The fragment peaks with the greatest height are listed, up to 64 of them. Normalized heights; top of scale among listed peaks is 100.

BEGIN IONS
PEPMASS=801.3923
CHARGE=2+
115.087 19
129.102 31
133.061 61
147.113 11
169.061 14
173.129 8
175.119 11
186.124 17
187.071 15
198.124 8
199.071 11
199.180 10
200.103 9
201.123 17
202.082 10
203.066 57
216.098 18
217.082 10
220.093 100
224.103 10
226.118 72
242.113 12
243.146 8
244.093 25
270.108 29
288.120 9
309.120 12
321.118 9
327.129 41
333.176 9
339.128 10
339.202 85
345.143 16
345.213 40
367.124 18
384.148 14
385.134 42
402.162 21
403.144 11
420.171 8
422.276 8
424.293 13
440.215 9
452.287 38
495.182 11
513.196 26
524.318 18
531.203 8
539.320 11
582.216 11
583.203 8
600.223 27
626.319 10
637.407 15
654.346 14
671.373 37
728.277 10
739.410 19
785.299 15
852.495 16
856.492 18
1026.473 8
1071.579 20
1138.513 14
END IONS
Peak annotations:
- y1+, 133.061
- b2-H2O+, 169.061
- internal IS-CO, 173.129
- internal GK, 186.124
- b2+, 187.071
- internal PQ-CO, 198.124
- internal TD-H2O, 199.071
- internal IS, 201.123
- y2-H2O+, 202.082
- y2-NH3+, 203.066
- internal QS, 216.098
- internal TD, 217.082
- y2+, 220.093
- internal PQ, 226.118
- internal DQ, 244.093
- b3-H2O+, 270.108
- b3+, 288.120
- internal TDQ-H2O, 327.129
- y3+, 333.176
- internal PQL, 339.202
- internal TDQ, 345.143
- b4-H2O+, 385.134
- internal GTDQ, 402.162
- b4+, 403.144
- internal PQLI, 452.287
- b5-H2O+, 513.196
- b5+, 531.203
- internal PQLIS, 539.320
- b6-H2O+, 600.223
- y6-NH3+, 654.346
- y6+, 671.373
- b7-H2O+, 728.277
- b8-H2O+, 785.299
- y8+, 856.492
- y10+, 1071.579
- b11-H2O+, 1138.513
Possible peptides:
- EGTDQSQGKPQLISN - confident, 99%
Formula: C65H108N20O27
Theoretical neutral mass: 1600.7693 Da
Precursor mass error: +0.5 ppm
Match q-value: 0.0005
Cleavage: one end was not made by the enzyme
Residues the ladder does not order: E1-G2, S6-Q7, G8-K9, P10-L12

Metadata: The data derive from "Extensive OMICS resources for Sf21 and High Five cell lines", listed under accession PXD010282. Species listed for the study: Spodoptera frugiperda and Trichoplusia ni. The sample: strain: Sf21; material: cells; extract: tryptic peptides, high pH reversed-phase prefractionated; method: MaxQuant Andromeda peak list, HCD FTMS. Digestion of the proteins employed trypsin. Multiply charged fragments may be listed at their singly charged m/z, since the data were charge-deconvoluted.